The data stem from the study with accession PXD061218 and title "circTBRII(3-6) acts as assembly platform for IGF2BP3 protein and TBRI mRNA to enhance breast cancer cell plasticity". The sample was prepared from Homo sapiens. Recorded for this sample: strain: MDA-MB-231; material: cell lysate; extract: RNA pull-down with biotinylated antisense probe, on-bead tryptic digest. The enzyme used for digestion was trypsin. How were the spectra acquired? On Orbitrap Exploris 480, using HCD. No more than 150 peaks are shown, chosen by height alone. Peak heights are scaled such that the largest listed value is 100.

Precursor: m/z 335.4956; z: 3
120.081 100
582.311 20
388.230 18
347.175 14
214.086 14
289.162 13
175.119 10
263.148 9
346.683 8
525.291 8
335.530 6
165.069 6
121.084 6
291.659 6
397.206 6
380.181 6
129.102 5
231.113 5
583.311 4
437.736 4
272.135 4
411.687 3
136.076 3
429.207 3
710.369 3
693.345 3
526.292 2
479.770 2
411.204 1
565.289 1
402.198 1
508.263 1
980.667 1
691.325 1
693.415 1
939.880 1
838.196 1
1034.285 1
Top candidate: FM[+15.9949]QGHVNR (prob. 0.99)
Mods: oxidation on M2 | Chemical formula: C42H65N15O12S | Calculated monoisotopic mass: 1003.4658 Da | Bonds covered: 7 of 7 | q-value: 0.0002 | From protein: ATP-dependent DNA/RNA helicase DHX36 (DHX36, Q9H2U1) | Taxon: Homo sapiens | Observed mass: 1003.465 Da | Termini: one end was not made by the enzyme | Stretches of unproven order: none
Fragment ions: 120.081 [imm F]; 121.084 [imm F M+1]; 175.119 [y1]; 231.113 [b2-CH4SO]; 263.148 [y4²⁺]; 272.135 [y2-NH3]; 289.162 [y2]; 291.659 [y5²⁺]; 347.175 [y6-NH3²⁺]; 388.230 [y3]; 397.206 [y7-CH4SO²⁺]; 429.207 [y7²⁺]; 508.263 [y4-NH3]; 525.291 [y4]; 526.292 [y4 M+1]; 565.289 [y5-NH3]; 582.311 [y5]; 583.311 [y5 M+1]; 693.345 [y6-NH3]; 710.369 [y6]